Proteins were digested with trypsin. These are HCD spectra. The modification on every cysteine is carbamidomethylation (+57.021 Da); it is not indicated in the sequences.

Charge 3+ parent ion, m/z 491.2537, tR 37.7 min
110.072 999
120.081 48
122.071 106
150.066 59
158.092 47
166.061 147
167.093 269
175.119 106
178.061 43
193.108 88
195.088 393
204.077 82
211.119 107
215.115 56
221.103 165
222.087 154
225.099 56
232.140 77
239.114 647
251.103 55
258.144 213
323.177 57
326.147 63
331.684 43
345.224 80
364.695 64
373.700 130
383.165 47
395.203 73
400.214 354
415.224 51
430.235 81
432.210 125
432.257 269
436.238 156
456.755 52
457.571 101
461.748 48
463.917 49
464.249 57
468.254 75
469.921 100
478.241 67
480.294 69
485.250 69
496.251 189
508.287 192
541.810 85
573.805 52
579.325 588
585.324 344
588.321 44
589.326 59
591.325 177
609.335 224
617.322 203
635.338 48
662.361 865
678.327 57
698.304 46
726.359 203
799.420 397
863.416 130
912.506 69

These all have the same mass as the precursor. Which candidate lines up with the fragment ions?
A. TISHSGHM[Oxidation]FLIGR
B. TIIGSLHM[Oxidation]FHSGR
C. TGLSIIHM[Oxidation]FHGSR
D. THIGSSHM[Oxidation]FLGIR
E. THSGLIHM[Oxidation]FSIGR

E. b and y ions matched in the spectrum: 3 for A, 2 for B, 1 for C, 5 for D and 16 for E.

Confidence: confident
Interpreted peaks: immonium H = 110.072, y(6)-CH4SO = 662.361, b(2) = 239.114, y(5) = 579.325, y(7)-CH4SO = 799.420, y(7)-CH4SO 2+ = 400.214, y(11)-CH4SO 2+ = 585.324, y(4) = 432.257, b(6) = 609.335, int. SGL = 258.144, y(6) = 726.359, y(11) 2+ = 617.322, b(5) = 496.251, b(6)-H2O = 591.325, b(2)-H2O = 221.103, y(7) = 863.416, b(7) 2+ = 373.700, y(7) 2+ = 432.210, a(2) = 211.119, y(1) = 175.119, y(12) 3+ = 457.571, precursor-CH4SO 3+ = 469.921, y(10)-CH4SO 2+ = 541.810, y(3) = 345.224, y(2) = 232.140, a(5) = 468.254, int. HSGL = 395.203, precursor-H2O 3+ = 485.250, y(8)-CH4SO = 912.506, b(5)-H2O = 478.241, b(7)-H2O 2+ = 364.695, b(3) = 326.147, y(2)-NH3 = 215.115, int. HS = 225.099, y(10) 2+ = 573.805, y(4)-NH3 = 415.224, immonium F = 120.081, b(4) = 383.165, y(1)-NH3 = 158.092